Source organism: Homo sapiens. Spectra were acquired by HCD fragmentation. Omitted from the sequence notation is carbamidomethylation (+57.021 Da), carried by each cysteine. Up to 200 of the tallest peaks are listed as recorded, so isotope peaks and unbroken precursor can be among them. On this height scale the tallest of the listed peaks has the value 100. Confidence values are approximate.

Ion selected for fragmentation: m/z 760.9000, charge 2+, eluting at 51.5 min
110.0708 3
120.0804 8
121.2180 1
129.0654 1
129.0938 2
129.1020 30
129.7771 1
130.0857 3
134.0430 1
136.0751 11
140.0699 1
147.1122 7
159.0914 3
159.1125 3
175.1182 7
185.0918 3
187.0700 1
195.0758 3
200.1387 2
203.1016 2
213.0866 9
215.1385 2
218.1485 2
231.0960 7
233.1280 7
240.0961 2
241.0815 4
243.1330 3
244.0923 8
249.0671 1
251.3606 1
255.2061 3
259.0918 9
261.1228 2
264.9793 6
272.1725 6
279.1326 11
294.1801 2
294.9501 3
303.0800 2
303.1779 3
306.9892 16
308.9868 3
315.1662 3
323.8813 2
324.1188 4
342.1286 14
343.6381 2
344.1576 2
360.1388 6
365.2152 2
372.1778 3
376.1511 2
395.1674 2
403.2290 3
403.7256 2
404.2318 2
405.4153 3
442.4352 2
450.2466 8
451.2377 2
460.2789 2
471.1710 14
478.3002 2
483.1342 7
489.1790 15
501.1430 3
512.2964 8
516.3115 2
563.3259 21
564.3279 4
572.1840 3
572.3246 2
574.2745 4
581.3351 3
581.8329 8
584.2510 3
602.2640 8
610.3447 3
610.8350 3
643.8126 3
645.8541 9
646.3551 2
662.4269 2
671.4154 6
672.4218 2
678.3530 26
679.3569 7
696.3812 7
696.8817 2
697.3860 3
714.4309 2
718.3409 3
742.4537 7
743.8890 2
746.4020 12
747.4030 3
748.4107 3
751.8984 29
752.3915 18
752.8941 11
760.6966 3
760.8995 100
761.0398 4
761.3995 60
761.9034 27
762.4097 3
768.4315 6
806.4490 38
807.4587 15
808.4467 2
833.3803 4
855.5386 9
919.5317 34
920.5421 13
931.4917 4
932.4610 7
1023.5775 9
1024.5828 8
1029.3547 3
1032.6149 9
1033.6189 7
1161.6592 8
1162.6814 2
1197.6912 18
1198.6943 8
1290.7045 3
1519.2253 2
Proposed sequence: ETEEIIKDIFQR
Probability correct: 99%
Modifications: none; Molecular formula: C67H109N17O23; Calculated mass: 1519.7882 Da; Precursor mass error: -1.8 ppm; Intensity explained: 59%; From protein: 5-formyltetrahydrofolate cyclo-ligase (MTHFS, P49914); Taxon: Homo sapiens; Observed mass: 1519.785 Da; Order not shown by the fragments: none
Fragment annotation:
Imm-F: 120.0804
y(1): 175.1182
a(2): 203.1016
b(2)-H2O: 213.0866
int EI-CO: 215.1385
b(2): 231.0960
int EE-H2O: 241.0815
int EI: 243.1330
int EE: 259.0918
y(2): 303.1779
b(3)-H2O: 342.1286
b(3): 360.1388
int EEI: 372.1778
y(6)++: 403.7256
y(3): 450.2466
y(7)++: 460.2789
b(4)-H2O: 471.1710
b(4): 489.1790
y(4): 563.3259
y(4) isotope: 564.3279
y(9)-H2O++: 572.3246
y(9)++: 581.3351
b(5)-H2O: 584.2510
b(5): 602.2640
y(10)++: 645.8541
y(10)++ isotope: 646.3551
y(5): 678.3530
y(5) isotope: 679.3569
y(11)++: 696.3812
y(11)++ isotope: 696.8817
y(11)++ 2nd isotope: 697.3860
p-H2O++: 751.8984
p++: 760.8995
p++ isotope: 761.3995
p++ 2nd isotope: 761.9034
p++ 3rd isotope: 762.4097
y(6): 806.4490
y(6) isotope: 807.4587
y(7): 919.5317
y(7) isotope: 920.5421
y(8): 1032.6149
y(8) isotope: 1033.6189
y(9): 1161.6592
y(10): 1290.7045